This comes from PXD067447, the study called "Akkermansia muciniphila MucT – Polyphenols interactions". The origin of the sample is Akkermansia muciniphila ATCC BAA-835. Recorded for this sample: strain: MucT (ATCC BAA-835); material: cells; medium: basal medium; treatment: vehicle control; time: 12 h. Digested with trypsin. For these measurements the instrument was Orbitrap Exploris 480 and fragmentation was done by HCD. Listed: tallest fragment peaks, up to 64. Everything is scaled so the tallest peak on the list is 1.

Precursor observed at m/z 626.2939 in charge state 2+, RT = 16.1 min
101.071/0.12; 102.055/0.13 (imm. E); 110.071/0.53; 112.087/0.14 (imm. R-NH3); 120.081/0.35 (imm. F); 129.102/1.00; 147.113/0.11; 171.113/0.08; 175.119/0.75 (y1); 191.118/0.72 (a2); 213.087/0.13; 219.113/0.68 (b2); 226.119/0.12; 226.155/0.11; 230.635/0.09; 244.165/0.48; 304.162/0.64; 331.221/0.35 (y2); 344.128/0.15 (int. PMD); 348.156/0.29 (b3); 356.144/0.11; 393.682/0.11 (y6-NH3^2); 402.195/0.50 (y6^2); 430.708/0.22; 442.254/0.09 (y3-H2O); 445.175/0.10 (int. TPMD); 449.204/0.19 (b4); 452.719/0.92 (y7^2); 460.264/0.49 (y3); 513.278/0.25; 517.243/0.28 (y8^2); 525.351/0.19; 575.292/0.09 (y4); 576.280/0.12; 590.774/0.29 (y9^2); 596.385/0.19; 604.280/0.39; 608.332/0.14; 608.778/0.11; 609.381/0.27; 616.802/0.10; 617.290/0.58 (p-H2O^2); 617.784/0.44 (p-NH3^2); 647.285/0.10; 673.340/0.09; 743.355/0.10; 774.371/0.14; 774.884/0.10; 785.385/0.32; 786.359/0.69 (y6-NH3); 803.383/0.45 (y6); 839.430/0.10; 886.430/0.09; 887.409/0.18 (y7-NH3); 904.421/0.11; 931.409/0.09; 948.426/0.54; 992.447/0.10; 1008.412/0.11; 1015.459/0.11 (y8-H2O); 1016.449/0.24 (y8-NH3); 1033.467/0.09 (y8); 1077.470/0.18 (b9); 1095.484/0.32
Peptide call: AFETPMDERR
Confidence: 99%
Bonds covered: 8 of 9; Species: Akkermansia muciniphila